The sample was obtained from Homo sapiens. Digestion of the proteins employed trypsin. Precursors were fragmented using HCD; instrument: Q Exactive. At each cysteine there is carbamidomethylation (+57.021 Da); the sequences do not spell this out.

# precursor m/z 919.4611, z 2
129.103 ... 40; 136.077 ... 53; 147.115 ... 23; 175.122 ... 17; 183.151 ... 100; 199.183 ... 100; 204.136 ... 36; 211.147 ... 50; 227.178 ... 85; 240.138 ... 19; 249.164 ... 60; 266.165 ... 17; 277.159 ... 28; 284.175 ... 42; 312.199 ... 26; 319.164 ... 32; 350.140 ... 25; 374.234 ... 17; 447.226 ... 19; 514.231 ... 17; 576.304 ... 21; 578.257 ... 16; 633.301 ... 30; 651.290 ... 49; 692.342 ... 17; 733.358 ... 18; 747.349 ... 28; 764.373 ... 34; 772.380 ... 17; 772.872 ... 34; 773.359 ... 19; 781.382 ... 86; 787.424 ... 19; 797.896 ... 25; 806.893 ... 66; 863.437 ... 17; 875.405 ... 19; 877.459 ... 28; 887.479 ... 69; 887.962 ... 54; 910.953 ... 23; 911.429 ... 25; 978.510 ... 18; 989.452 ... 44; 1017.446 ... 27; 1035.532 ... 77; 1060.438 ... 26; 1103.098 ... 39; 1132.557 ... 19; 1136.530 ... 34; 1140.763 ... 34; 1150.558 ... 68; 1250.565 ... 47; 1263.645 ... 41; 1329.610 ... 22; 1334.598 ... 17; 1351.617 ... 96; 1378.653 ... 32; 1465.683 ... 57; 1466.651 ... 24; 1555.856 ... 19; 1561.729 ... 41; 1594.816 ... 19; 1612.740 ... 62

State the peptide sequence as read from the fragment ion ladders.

In neutral form, the 2+ precursor at m/z 919.4611 has a mass of 1836.908 Da.

Start at 19.018 (water plus a proton) and follow the y series from the C-terminus:
y1 147.115: +128.097 = K
y2 204.136: +57.021 = G
y3 319.164: +115.028 = D
y4 447.226: +128.062 = Q
y5 633.301: +186.075 = W
y6 747.349: +114.048 = N
y7 875.405: +128.056 = Q
y8 989.452: +114.047 = N
y9 1136.530: +147.078 = F
y10 1250.565: +114.035 = N
y11 1351.617: +101.052 = T
Between the last y ion and the whole peptide (MH+): 486.30 = unidentified residues

What the steps support is <gap 486.30>TNFNQNWQDGK; they leave the rest open.

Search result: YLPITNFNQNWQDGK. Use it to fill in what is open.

Gap 486.30 -> YLPI (486.284)
Its calculated mass is 1836.879 Da, and the precursor gives 1836.908.

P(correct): 99%
Fragment matches: 129.10 -> y1-H2O, 136.08 -> imm. Y, 147.12 -> y1, 204.14 -> y2, 249.16 -> a2, 277.16 -> b2, 319.16 -> y3, 447.23 -> y4, 633.30 -> y5, 747.35 -> y6, 772.38 -> y13-H2O²⁺, 772.87 -> y13-NH3²⁺, 781.38 -> y13²⁺, 875.41 -> y7, 910.95 -> precursor-NH3²⁺, 989.45 -> y8, 1136.53 -> y9, 1250.57 -> y10, 1334.60 -> y11-NH3, 1351.62 -> y11, 1561.73 -> y13